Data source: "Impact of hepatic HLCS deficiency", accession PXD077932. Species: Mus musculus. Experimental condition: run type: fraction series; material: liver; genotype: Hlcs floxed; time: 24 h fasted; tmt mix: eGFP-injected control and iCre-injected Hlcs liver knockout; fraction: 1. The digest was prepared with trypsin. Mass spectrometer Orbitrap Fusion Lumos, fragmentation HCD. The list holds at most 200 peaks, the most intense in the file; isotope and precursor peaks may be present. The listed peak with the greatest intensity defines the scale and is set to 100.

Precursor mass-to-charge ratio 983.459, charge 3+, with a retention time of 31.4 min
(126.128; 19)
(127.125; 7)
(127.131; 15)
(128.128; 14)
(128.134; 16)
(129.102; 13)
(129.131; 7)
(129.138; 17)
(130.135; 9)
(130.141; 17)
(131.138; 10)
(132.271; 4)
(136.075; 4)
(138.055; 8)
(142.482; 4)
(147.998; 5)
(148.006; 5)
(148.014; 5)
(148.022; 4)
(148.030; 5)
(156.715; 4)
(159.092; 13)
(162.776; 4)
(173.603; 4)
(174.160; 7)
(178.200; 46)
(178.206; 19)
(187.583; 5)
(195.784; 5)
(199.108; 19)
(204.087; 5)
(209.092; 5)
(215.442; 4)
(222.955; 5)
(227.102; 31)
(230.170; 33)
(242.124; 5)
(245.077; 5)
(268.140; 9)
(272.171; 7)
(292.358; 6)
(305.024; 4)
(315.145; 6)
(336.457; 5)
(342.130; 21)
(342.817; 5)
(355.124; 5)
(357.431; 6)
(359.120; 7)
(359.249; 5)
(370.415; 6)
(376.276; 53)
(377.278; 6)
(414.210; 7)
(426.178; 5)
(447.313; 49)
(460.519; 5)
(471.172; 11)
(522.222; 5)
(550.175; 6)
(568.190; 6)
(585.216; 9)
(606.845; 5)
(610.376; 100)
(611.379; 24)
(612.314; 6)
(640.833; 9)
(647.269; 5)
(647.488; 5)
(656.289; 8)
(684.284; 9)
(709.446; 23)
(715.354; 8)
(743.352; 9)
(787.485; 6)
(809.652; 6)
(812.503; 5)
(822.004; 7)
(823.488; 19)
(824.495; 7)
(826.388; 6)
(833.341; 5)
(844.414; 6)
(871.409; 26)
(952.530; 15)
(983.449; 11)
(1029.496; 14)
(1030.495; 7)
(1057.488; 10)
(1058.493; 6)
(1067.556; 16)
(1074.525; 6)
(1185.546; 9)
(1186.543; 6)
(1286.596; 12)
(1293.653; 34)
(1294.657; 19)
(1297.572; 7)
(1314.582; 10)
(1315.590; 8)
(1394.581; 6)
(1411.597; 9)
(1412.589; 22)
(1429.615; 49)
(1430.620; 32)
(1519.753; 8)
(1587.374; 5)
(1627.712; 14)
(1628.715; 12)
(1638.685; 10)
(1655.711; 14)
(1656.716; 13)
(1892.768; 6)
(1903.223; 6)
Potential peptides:
1) QREPTMQWQEDPEPEDENVYAK[TMT6plex] 0.99
Modifications: a TMT 6/10/11-plex tag on K22 | Chemical formula: C124[13C]4H191N32[15N]O45S | Share of listed intensity explained: 74% | Bond coverage: 16 of 21 | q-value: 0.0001 | Protein match: NADH dehydrogenase [ubiquinone] 1 beta subcomplex subunit 11, mitochondrial (Ndufb11, O09111) | Position in protein: 46-67 | Protein's organism: Mus musculus | Observed mass: 2947.355 Da | Order taken from the database: Q1-E3, P4-T5, P12-E13, P14-E15
Ions assigned: reporter = 126.13, reporter = 127.13, reporter = 127.13, reporter = 128.13, reporter = 128.13, reporter = 129.13, reporter = 129.14, reporter = 130.14, reporter = 130.14, reporter = 131.14, imm Y = 136.08, imm W = 159.09, internal PT = 199.11, internal EP-H2O = 209.09, internal EP = 227.10, intact tag = 230.17, internal ED = 245.08, b2-NH3 = 268.14, internal QW = 315.15, internal EDP = 342.13, internal DEN = 359.12, y1-NH3 = 359.25, y1 = 376.28, y1 isotope = 377.28, b3 = 414.21, y2 = 447.31, internal EDPE = 471.17, internal PEDEN = 585.22, y3 = 610.38, y3 isotope = 611.38, b5 = 612.31, internal PEDENV = 684.28, y4 = 709.45, a6 = 715.35, b6 = 743.35, y5 = 823.49, y5 isotope = 824.50, b7 = 871.41, y6 = 952.53, a8 = 1029.50, a8 isotope = 1030.50, b8 = 1057.49, b8 isotope = 1058.49, y7 = 1067.56, b9 = 1185.55, b9 isotope = 1186.54, a10 = 1286.60, y9 = 1293.65, y9 isotope = 1294.66, b10-NH3 = 1297.57, b10 = 1314.58, b10 isotope = 1315.59, b11-H2O = 1411.60, b11-NH3 = 1412.59, b11 = 1429.62, b11 isotope = 1430.62, y11 = 1519.75, a13 = 1627.71, a13 isotope = 1628.72, b13-NH3 = 1638.69, b13 = 1655.71, b13 isotope = 1656.72